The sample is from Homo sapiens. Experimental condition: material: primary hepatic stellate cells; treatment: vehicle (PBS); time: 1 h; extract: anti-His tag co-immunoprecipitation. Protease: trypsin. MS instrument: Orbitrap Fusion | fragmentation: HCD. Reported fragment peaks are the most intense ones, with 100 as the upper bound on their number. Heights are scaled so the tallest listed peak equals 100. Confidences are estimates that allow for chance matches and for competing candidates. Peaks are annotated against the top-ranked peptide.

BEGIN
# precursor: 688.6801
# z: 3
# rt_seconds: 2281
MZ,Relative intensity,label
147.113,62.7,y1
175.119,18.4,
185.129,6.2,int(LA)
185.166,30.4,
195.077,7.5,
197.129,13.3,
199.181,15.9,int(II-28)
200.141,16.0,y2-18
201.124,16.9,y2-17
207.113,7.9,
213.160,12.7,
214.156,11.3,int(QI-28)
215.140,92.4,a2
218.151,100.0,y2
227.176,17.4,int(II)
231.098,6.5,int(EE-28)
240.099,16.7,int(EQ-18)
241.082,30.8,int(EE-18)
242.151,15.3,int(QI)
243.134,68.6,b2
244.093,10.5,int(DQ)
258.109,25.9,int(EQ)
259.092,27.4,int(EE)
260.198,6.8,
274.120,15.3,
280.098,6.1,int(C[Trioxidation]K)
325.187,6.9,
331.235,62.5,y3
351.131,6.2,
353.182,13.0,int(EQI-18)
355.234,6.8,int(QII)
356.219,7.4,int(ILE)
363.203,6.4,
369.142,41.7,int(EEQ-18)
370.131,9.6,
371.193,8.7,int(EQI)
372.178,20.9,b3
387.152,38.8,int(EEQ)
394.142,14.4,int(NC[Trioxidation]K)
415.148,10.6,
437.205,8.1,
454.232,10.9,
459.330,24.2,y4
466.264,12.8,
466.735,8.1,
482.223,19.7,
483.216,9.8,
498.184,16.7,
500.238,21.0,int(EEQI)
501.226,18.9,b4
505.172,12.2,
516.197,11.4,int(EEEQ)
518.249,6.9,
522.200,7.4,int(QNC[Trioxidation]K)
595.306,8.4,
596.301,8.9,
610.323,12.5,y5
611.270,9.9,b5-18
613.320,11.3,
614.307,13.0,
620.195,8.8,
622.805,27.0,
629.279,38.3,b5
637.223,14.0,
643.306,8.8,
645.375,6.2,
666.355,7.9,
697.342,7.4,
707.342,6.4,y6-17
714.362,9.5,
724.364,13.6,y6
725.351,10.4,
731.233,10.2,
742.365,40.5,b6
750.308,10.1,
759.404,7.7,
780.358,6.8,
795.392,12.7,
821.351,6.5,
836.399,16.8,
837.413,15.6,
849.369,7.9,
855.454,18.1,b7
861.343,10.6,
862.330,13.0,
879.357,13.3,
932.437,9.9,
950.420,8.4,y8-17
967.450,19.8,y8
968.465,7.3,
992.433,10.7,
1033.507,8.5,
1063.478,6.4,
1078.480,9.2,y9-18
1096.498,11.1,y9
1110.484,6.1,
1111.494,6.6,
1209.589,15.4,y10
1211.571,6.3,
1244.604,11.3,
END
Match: LEEEQIILEDQNC[Trioxidation]KLAK
Match probability: 0.75
Could also be: nothing close
Precursor neutral mass: 2063.018 Da